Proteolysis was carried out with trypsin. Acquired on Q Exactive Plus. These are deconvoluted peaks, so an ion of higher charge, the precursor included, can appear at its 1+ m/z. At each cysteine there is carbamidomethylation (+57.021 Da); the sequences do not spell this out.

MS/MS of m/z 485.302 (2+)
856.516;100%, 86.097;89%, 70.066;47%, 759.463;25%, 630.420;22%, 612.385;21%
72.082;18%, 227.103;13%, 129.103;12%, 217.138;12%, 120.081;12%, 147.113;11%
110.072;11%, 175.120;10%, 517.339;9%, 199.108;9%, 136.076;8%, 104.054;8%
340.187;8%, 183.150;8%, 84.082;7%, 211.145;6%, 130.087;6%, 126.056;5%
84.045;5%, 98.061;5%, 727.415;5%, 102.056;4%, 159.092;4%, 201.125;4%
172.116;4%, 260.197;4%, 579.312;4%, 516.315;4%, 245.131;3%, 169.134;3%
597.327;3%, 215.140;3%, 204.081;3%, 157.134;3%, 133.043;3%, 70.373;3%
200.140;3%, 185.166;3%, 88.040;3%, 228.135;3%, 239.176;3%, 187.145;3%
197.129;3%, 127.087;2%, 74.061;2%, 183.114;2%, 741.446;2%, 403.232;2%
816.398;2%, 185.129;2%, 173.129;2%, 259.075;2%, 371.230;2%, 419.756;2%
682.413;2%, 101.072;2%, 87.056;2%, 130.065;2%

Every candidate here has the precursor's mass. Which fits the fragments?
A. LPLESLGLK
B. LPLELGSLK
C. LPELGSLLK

C, LPELGSLLK. Ion types: b and y; matched: 6 for A, 6 for B and 9 for C.

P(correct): 0.99
Fragment matches:
ion	m/z
imm. P	70.066
imm. E-H2O	84.045
imm. K-NH3	84.082
imm. L/I	86.097
imm. E	102.056
y(1)-H2O	129.103
y(1)-NH3	130.087
y(1)	147.113
int(SL-CO)	173.129
int(SL-H2O)	183.114
a(2)	183.150
int(PE-CO)	199.108
int(SL)	201.125
b(2)	211.145
int(PE)	227.103
y(2)	260.197
b(3)	340.187
y(7)-H2O++	371.230
y(8)-H2O++	419.756
y(5)	517.339
b(6)-H2O	579.312
b(6)	597.327
y(6)	630.420
y(7)-H2O	741.446
y(7)	759.463
y(8)	856.516